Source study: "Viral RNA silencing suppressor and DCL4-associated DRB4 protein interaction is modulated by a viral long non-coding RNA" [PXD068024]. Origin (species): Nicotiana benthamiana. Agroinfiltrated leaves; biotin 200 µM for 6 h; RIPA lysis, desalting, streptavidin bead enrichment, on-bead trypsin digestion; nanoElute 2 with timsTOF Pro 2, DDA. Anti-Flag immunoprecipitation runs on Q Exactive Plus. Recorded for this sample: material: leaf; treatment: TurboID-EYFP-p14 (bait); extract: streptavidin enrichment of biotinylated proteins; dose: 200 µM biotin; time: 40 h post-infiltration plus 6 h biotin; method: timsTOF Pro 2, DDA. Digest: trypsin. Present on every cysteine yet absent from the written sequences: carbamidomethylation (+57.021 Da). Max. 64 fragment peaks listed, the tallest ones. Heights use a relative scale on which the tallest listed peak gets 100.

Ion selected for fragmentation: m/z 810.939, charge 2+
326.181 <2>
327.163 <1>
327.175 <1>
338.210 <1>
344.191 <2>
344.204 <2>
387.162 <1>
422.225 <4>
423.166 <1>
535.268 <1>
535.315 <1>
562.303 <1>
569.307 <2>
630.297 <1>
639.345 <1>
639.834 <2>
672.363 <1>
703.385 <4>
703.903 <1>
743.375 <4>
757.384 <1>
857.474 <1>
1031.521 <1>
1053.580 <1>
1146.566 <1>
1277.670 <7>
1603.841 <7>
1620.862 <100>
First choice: TNKPQFQEIISSTK
ID confidence: 90%
Alternatives: n/a
Explained intensity: 81%
Observed mass: 1619.863 Da
Order not fixed by the main ion series: T1-N2, P4-Q5, F6-I9, S11-K14
Explained peaks:
326.181 <2> b3-H2O
327.163 <1> b3-NH3
327.175 <1> unassigned
338.210 <1> unassigned
344.191 <2> b3
344.204 <2> unassigned
387.162 <1> unassigned
422.225 <4> y4
423.166 <1> unassigned
535.268 <1> b9-NH3++
535.315 <1> y5
562.303 <1> unassigned
569.307 <2> b5
630.297 <1> unassigned
639.345 <1> y11++
639.834 <2> unassigned
672.363 <1> unassigned
703.385 <4> y12++
703.903 <1> unassigned
743.375 <4> unassigned
757.384 <1> unassigned
857.474 <1> unassigned
1031.521 <1> unassigned
1053.580 <1> unassigned
1146.566 <1> unassigned
1277.670 <7> y11
1603.841 <7> unassigned
1620.862 <100> precursor